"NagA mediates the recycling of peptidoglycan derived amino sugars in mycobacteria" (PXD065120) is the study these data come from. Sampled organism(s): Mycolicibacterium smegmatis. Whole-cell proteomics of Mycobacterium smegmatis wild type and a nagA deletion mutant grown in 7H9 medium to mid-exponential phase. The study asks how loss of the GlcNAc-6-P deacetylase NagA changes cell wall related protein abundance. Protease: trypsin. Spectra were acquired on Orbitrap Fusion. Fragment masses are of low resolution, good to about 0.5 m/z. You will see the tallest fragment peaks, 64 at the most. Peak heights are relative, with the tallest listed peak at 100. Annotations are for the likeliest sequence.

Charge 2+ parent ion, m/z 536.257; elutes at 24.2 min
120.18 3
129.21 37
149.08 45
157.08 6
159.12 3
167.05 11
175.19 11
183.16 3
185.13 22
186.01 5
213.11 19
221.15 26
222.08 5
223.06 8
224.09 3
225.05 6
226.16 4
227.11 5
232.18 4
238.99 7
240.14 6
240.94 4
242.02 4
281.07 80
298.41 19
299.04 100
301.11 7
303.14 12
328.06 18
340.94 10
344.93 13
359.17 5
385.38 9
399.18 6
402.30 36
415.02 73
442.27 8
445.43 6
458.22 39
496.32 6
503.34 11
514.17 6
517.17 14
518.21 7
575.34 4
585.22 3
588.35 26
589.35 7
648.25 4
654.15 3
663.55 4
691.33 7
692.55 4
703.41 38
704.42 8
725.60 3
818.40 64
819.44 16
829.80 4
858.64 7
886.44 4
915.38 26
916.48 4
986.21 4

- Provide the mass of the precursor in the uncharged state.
  1070.499 Da, i.e. (m/z − 1.00728) × 2.

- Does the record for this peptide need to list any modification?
  No modifications to list.

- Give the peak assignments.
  {"175.19": "y1 +R", "303.14": "y2 +Q", "402.30": "y3 +V", "517.17": "y4 +D", "588.35": "y5 +A", "703.41": "y6 +D", "818.40": "y7 +D", "915.38": "y8 +P", "458.22": "y8++", "129.21": "a2", "589.35": "y5 isotope", "704.42": "y6 isotope", "819.44": "y7 isotope", "916.48": "y8 isotope"}

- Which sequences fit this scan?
  GVPDDADVQR, probability 99%

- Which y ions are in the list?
  y1, y2, y3, y4, y5, y6, y7 and y8.

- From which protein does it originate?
  GCN5-related N-acetyltransferase (MSMEI_2720, I7FKA4), residues 79 to 88.

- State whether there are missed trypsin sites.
  There are none.

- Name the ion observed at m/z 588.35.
  The peak at m/z 588.35 comes from y5, that is, the last 5 residues (ADVQR), charge 1+.